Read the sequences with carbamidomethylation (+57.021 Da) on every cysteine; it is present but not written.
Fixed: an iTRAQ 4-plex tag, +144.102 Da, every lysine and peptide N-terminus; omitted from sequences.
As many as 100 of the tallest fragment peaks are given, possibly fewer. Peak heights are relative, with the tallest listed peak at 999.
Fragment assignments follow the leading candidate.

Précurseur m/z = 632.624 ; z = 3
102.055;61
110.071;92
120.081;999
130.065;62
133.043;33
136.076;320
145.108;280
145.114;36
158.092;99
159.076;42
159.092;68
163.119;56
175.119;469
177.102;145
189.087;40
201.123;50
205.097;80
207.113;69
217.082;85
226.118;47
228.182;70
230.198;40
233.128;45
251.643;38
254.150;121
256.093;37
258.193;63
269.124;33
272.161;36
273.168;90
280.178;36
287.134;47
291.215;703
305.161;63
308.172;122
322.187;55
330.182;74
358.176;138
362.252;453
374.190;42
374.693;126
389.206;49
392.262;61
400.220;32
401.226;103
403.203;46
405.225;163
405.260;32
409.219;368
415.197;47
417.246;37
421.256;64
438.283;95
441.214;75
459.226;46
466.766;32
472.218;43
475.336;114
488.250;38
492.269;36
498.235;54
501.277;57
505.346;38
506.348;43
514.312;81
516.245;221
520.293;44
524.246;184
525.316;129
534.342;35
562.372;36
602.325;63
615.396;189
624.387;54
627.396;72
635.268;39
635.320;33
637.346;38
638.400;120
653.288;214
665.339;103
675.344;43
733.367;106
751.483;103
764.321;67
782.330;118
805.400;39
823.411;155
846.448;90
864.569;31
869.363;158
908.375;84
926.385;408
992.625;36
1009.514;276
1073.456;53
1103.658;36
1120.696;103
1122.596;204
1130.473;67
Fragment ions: 175.119 is y1 +R, 322.187 is y2 +F, 409.219 is y3 +S, 524.246 is y4 +D, 653.288 is y5 +E, 782.330 is y6 +E, 869.363 is y7 +S, 926.385 is y8 +G, 1073.456 is y9 +F, 1130.473 is y10 +G, 308.172 is b1 +Y, 405.225 is b2 +P, 665.339 is b4 +PY, 823.411 is b6 +TG, 158.092 is y1-NH3, 305.161 is y2-NH3, 764.321 is y6-H2O, 908.375 is y8-H2O, 805.400 is b6-H2O, 280.178 is a1, 637.346 is a4, 358.176 is int PPY, 459.226 is int PPYT, 516.245 is int PPYTG, 102.055 is E immonium, 120.081 is F immonium, 136.076 is Y immonium, 145.108 is whole tag
Best match: YPPYTGFGSEEDSFR
Confidence: 99%
Could also be: nothing close
Elemental formula: C84[13C]3H118N19[15N]O28 | From protein: EF-hand domain-containing family member C2 (Efhc2, Q9D485) | Observed mass: 1894.850 Da

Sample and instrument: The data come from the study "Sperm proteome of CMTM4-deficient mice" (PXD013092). The sample was obtained from Mus musculus. Sample details: material: sperm; itraq mix: Cmtm4 knockout and wild type. The proteins underwent trypsin digestion. The peptides were measured on Q Exactive.